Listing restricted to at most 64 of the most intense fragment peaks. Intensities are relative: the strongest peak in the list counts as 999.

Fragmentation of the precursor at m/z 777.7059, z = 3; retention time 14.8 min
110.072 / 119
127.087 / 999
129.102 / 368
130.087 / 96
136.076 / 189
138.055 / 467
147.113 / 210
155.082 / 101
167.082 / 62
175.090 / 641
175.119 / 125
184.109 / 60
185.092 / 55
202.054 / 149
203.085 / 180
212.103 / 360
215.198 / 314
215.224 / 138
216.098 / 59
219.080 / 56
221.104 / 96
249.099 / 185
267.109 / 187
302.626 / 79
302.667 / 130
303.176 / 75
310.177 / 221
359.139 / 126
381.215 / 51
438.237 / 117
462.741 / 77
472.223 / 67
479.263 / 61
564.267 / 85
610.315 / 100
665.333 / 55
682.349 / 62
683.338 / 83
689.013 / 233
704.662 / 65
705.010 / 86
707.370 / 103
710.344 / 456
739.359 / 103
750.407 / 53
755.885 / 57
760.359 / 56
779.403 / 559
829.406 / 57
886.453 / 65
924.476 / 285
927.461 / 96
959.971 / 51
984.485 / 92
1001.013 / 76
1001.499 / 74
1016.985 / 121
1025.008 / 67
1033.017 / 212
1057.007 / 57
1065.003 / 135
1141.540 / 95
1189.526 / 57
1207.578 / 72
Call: AMPNM[Oxidation]LM[Oxidation]FRPADGKETAGAYK
Assignment confidence: 60%
Next best: AM[Oxidation]PNMLM[Oxidation]FRPADGKETAGAYK (confidence 30%); AM[Oxidation]PNM[Oxidation]LMFRPADGKETAGAYK (confidence 5%)
Species: Brachypodium distachyon; Neutral mass: 2330.096 Da
Fragment assignments under the best match: 175.090 = a2, 710.344 = y19^3, 129.102 = y1-H2O, 924.476 = y9, 310.177 = y2, 1033.017 = y19-CH4SO^2, 147.113 = y1, 136.076 = imm(Y), 203.085 = b2, 1065.003 = y19^2, 359.139 = internal-PNM[Oxidation], 438.237 = y4, 739.359 = y7, 610.315 = y6, 130.087 = y1-NH3, 462.741 = y9^2, 1207.578 = y12, 472.223 = internal-PNM[Oxidation]L, 682.349 = y13^2, 755.885 = y14^2, 829.406 = y15^2, 381.215 = y3

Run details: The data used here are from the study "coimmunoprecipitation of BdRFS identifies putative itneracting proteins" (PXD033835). The sample was obtained from Brachypodium distachyon. Recorded for this sample: material: leaf; health: healthy; extract: co-immunoprecipitation eluate, in-gel trypsin digest. Enzymatic digestion was performed using trypsin. Spectra from Q Exactive HF, fragmentation method HCD.